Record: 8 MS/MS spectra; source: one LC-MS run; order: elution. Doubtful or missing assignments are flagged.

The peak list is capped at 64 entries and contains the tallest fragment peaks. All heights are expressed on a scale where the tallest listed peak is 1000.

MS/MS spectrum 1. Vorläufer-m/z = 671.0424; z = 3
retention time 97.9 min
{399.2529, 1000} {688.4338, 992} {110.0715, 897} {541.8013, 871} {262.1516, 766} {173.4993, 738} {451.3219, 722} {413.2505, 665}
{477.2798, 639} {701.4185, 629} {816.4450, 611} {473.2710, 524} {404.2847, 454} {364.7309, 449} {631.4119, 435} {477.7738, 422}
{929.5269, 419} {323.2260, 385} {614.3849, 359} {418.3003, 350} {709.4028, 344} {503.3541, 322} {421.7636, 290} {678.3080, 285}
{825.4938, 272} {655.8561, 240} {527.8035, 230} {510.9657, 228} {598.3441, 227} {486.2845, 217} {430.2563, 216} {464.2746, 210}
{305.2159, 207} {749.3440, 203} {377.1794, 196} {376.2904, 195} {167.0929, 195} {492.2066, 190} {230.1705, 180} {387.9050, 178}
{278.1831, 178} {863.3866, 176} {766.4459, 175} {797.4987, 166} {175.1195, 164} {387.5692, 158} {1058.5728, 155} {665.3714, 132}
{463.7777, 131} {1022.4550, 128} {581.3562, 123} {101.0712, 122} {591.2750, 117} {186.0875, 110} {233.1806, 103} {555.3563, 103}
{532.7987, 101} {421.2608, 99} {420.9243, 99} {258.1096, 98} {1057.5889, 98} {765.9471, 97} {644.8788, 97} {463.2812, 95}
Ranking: {"[TMTpro]-VVQGHQQ[Deamidated]LDSYK[TMTpro]": "75%", "[TMTpro]-VVQGHQ[Deamidated]QLDSYK[TMTpro]": "25%"}
Too few site-determining ions to place the modification firmly.
From protein: Ubiquitin-like modifier-activating enzyme 1 (Uba1, Q02053)
Neutral mass: 2010.105 Da
Peak assignments, assuming the first: 101.0712 = immonium Q; 110.0715 = immonium H; 186.0875 = internal QG; 258.1096 = internal QQ[Deamidated]; 305.2159 = tag ion; 376.2904 = a1; 404.2847 = b1; 413.2505 = b5++; 451.3219 = y1; 477.2798 = b6++; 503.3541 = b2; 532.7987 = b7-H2O++; 541.8013 = b7++; 598.3441 = b8++; 614.3849 = y2; 631.4119 = b3; 655.8561 = b9++; 665.3714 = prec-NH3+++; 688.4338 = b4; 701.4185 = y3; 797.4987 = a5; 816.4450 = y4; 825.4938 = b5; 929.5269 = y5; 1058.5728 = y6

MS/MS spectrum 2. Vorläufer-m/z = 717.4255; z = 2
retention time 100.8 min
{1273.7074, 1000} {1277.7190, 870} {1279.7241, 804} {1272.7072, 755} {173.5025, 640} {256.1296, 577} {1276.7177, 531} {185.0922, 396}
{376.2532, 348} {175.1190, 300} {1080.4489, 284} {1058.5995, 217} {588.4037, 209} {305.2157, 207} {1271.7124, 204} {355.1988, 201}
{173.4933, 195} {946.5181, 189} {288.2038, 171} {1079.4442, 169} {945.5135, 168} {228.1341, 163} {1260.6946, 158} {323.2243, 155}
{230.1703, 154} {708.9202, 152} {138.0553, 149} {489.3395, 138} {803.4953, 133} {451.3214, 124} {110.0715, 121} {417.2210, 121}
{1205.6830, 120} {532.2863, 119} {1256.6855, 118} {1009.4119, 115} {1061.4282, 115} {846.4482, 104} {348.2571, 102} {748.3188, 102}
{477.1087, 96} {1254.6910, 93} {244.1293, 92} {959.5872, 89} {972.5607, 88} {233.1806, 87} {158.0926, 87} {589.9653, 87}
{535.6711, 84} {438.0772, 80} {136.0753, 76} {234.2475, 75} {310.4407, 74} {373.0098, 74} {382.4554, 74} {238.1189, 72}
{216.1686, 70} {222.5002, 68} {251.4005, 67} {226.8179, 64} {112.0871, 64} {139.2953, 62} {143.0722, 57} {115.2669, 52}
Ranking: {"[TMTpro]-AIVQSVGVSGGR": "99%"}
PTMs: a TMTpro tag on the N-terminus
Mass error: +2.9 ppm
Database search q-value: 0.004
Neutral mass: 1432.836 Da
Peak assignments: 112.0871 = immonium R-NH3; 158.0926 = y1-NH3; 175.1190 = y1; 305.2157 = tag ion; 348.2571 = a1; 376.2532 = b1; 489.3395 = b2; 532.2863 = y6; 588.4037 = b3; 708.9202 = prec-NH3++; 803.4953 = b5; 846.4482 = y9; 945.5135 = y10; 946.5181 = y10 isotope; 959.5872 = b7; 1058.5995 = y11

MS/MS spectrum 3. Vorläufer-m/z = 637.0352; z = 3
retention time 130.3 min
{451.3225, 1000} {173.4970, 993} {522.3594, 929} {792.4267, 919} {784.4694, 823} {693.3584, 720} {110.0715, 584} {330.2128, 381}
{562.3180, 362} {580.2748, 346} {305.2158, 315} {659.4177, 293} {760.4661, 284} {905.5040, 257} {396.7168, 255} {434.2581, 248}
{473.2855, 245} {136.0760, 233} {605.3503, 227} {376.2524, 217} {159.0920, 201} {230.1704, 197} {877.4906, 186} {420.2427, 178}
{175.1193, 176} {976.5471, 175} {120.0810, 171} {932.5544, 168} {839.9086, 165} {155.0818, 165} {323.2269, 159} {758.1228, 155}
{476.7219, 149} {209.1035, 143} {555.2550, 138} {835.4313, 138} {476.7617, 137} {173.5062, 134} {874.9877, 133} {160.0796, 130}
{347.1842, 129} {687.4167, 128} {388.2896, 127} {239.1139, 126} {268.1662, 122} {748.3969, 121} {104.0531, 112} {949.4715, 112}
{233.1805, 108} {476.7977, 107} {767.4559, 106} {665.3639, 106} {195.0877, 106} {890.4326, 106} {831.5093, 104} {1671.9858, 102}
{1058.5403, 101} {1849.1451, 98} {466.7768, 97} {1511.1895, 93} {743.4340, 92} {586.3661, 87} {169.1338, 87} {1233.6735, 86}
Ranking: {"[TMTpro]-DC[Carbamidomethyl]LVLATATHAK[TMTpro] with an M+1 precursor": "99%"}
PTMs: a TMTpro tag on the N-terminus, carbamidomethylation on C2 and a TMTpro tag on K12
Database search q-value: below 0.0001
From protein: Gem-associated protein 5 (Gemin5, Q8BX17)
Neutral mass: 1908.084 Da (M+1 peak)
Peak assignments: 110.0715 = immonium H; 209.1035 = internal HA; 239.1139 = internal TH; 305.2158 = tag ion; 330.2128 = y3++; 420.2427 = b1; 451.3225 = y1; 466.7768 = y6++; 522.3594 = y2; 580.2748 = b2; 659.4177 = y3; 665.3639 = a3; 693.3584 = b3; 743.4340 = y4-NH3; 760.4661 = y4; 792.4267 = b4; 831.5093 = y5; 905.5040 = b5; 932.5544 = y6; 976.5471 = b6

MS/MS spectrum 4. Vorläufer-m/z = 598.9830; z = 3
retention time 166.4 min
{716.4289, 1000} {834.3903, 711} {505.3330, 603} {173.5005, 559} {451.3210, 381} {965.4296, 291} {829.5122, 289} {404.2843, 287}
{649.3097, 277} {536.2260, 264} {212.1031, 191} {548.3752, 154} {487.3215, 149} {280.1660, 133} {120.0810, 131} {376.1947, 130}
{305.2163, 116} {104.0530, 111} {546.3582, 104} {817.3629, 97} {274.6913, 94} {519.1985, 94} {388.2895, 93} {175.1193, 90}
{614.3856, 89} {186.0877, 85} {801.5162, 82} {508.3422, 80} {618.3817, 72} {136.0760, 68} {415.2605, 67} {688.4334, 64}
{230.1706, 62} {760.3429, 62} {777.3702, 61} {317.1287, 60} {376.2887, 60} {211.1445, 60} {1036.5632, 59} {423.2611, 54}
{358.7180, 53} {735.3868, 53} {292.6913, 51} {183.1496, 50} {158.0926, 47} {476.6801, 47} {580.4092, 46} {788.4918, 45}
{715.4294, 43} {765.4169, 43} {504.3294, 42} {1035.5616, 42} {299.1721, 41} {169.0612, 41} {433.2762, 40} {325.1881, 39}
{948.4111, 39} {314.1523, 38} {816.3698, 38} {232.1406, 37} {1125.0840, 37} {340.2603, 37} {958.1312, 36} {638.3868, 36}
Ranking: {"[TMTpro]-VTPNLMGQLC[Carbamidomethyl]GSGR with an M+1 precursor": "99%"}
PTMs: a TMTpro tag on the N-terminus and carbamidomethylation on C10
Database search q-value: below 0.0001
Neutral mass: 1793.927 Da (M+1 peak)
Peak assignments: 104.0530 = immonium M; 158.0926 = y1-NH3; 175.1193 = y1; 186.0877 = internal GQ; 212.1031 = internal PN; 232.1406 = y2; 299.1721 = internal GQL; 305.2163 = tag ion; 317.1287 = internal MGQ; 325.1881 = internal PNL; 376.1947 = y4; 376.2887 = a1; 404.2843 = b1; 487.3215 = b2-H2O; 505.3330 = b2; 519.1985 = y5-NH3; 536.2260 = y5; 649.3097 = y6; 688.4334 = a4; 716.4289 = b4; 760.3429 = y7-NH3; 777.3702 = y7; 801.5162 = a5; 817.3629 = y8-NH3; 829.5122 = b5; 834.3903 = y8; 948.4111 = y9-NH3; 965.4296 = y9

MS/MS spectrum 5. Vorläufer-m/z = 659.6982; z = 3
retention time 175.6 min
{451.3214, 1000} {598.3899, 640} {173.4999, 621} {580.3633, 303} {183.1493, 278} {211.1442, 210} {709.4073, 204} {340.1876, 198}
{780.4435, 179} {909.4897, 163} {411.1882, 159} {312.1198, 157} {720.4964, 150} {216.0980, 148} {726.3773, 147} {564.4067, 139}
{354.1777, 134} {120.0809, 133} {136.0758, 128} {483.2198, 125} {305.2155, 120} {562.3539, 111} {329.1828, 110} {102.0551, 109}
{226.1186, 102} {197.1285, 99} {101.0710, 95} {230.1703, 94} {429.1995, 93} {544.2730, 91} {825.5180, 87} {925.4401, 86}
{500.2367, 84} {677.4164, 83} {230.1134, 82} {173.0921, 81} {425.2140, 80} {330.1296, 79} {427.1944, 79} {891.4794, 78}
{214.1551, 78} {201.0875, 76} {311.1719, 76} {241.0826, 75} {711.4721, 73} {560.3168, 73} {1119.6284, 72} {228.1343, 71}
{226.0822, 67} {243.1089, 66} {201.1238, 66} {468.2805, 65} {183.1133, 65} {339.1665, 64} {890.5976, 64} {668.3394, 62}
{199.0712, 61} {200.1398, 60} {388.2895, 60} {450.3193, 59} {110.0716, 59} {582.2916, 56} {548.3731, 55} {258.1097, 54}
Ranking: {"QLSNPQQEVQNIFK[TMTpro]": "95%"}
PTMs: a TMTpro tag on K14
Mass error: +3.8 ppm
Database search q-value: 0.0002
From protein: AP-2 complex subunit alpha-2 (Ap2a2, P17427)
Neutral mass: 1976.073 Da
Peak assignments: 101.0710 = a1; 102.0551 = immonium E; 120.0809 = immonium F; 214.1551 = a2; 305.2155 = tag ion; 311.1719 = b3-H2O; 329.1828 = b3; 354.1777 = internal PQQ; 425.2140 = b4-H2O; 427.1944 = internal SNPQ; 451.3214 = y1; 483.2198 = internal PQQE; 582.2916 = internal PQQEV; 598.3899 = y2; 668.3394 = b6; 711.4721 = y3; 825.5180 = y4; 925.4401 = b8

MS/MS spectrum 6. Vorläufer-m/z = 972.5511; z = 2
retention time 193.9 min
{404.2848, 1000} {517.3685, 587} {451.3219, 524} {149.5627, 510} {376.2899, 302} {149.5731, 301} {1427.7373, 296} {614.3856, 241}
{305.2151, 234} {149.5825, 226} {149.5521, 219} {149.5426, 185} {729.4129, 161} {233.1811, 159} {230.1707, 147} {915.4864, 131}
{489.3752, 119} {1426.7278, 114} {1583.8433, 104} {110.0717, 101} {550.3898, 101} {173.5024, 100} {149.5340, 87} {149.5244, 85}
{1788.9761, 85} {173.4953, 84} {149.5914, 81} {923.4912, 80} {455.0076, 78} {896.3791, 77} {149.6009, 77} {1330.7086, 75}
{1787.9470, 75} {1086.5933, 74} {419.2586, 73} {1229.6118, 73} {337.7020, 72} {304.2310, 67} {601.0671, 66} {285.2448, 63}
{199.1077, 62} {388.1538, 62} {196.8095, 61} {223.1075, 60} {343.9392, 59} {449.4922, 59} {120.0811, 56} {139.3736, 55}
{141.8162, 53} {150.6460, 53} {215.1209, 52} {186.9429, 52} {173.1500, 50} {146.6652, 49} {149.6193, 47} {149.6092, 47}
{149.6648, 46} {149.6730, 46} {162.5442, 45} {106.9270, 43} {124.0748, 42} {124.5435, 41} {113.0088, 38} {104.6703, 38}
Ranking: {"[TMTpro]-VIPTANQWDYK[TMTpro] with an M+1 precursor": "75%", "[TMTpro]-VIPTAN[Deamidated]QWDYK[TMTpro]": "15%", "[TMTpro]-VIPTANQ[Deamidated]WDYK[TMTpro]": "10%"}
Deamidation and a 13C precursor both add about 1 Da.
From protein: Inositol 1,4,5-trisphosphate-gated calcium channel ITPR3 (Itpr3, P70227)
Neutral mass: 1943.088 Da (M+1 peak)
Peak assignments, assuming the first: 305.2151 = tag ion; 376.2899 = a1; 404.2848 = b1; 451.3219 = y1; 489.3752 = a2; 517.3685 = b2; 614.3856 = y2; 729.4129 = y3; 915.4864 = y4; 1426.7278 = y9; 1427.7373 = y9 isotope

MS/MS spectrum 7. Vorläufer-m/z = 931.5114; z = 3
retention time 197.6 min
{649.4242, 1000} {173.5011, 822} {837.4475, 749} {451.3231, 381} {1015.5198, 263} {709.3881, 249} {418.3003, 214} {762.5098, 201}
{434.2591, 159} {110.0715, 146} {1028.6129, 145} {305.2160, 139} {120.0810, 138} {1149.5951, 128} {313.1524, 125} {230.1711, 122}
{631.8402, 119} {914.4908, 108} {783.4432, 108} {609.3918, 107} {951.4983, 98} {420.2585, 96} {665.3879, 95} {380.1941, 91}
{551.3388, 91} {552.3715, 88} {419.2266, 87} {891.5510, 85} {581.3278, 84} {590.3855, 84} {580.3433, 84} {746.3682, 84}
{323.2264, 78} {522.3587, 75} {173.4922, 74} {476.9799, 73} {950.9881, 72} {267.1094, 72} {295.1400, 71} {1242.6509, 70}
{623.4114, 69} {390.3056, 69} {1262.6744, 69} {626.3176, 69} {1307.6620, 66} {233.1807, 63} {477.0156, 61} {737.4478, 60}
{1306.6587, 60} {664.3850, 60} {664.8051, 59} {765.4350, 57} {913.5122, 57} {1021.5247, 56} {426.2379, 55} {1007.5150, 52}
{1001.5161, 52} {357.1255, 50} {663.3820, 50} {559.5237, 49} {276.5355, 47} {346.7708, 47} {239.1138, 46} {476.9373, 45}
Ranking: {"[TMTpro]-EFQQPSQIAESTIHEIPTK[TMTpro] with an M+1 precursor": "99%"}
PTMs: a TMTpro tag on the N-terminus and a TMTpro tag on K19
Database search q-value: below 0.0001
From protein: Centrosomal protein of 170 kDa (Cep170, Q6A065)
Neutral mass: 2791.512 Da (M+1 peak)
Peak assignments: 110.0715 = immonium H; 120.0810 = immonium F; 239.1138 = internal HE-CO; 267.1094 = internal HE; 295.1400 = internal QPS-H2O; 305.2160 = tag ion; 313.1524 = internal QPS; 380.1941 = internal IHE; 426.2379 = internal PSQI; 434.2591 = b1; 451.3231 = y1; 552.3715 = y2; 581.3278 = b2; 626.3176 = internal PSQIAE; 649.4242 = y3; 665.3879 = y9++; 709.3881 = b3; 762.5098 = y4; 765.4350 = y11++; 837.4475 = b4; 891.5510 = y5; 950.9881 = b14++; 951.4983 = b14++ isotope; 1015.5198 = b15++; 1021.5247 = b6; 1028.6129 = y6; 1149.5951 = b7; 1262.6744 = b8

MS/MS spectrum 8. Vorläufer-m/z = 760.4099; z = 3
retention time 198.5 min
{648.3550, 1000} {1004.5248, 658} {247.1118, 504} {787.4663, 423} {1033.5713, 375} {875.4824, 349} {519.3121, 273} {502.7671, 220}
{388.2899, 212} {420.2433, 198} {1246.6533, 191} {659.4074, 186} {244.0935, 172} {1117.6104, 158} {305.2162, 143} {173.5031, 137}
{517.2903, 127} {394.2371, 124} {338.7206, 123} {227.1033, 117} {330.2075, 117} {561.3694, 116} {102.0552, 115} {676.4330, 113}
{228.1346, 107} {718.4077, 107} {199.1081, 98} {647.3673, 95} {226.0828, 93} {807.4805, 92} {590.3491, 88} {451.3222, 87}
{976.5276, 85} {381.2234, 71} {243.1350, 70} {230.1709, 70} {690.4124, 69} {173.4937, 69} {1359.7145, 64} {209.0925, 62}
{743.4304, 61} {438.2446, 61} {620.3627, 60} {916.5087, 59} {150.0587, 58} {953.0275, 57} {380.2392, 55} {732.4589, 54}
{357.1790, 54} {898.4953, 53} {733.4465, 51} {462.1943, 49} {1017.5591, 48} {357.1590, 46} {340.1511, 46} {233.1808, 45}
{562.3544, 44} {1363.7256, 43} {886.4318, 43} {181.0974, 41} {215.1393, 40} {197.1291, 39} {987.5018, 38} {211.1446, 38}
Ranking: {"[TMTpro]-DVELNELEPEK[TMTpro]QPM": "99%"}
PTMs: a TMTpro tag on the N-terminus and a TMTpro tag on K11
Mass error: +2.9 ppm
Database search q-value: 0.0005
From protein: Amino acid transporter heavy chain SLC3A2 (Slc3a2, P10852)
Neutral mass: 2278.208 Da
Peak assignments: 102.0552 = immonium E; 150.0587 = y1; 199.1081 = internal EP-CO; 209.0925 = internal EP-H2O; 215.1393 = internal EL-CO; 226.0828 = internal NE-H2O; 227.1033 = internal EP; 228.1346 = internal LN; 243.1350 = internal EL; 244.0935 = internal NE; 247.1118 = y2; 305.2162 = tag ion; 357.1590 = y3-H2O; 357.1790 = internal ELN; 420.2433 = b1; 517.2903 = y6++; 519.3121 = b2; 561.3694 = internal K[TMTpro]Q; 562.3544 = internal EK[TMTpro]; 620.3627 = a3; 648.3550 = b3; 659.4074 = internal PEK[TMTpro]; 690.4124 = internal EK[TMTpro]Q; 743.4304 = b4-H2O; 787.4663 = internal PEK[TMTpro]Q; 807.4805 = y4; 875.4824 = b5; 953.0275 = b11++; 976.5276 = a6; 987.5018 = b6-NH3; 1004.5248 = b6; 1033.5713 = y6; 1117.6104 = b7; 1246.6533 = b8

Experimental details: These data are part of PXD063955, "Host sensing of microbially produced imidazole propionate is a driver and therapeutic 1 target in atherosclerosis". organism=Mus musculus. Digestion of the proteins employed trypsin. How were the spectra acquired? On Orbitrap Fusion, using HCD.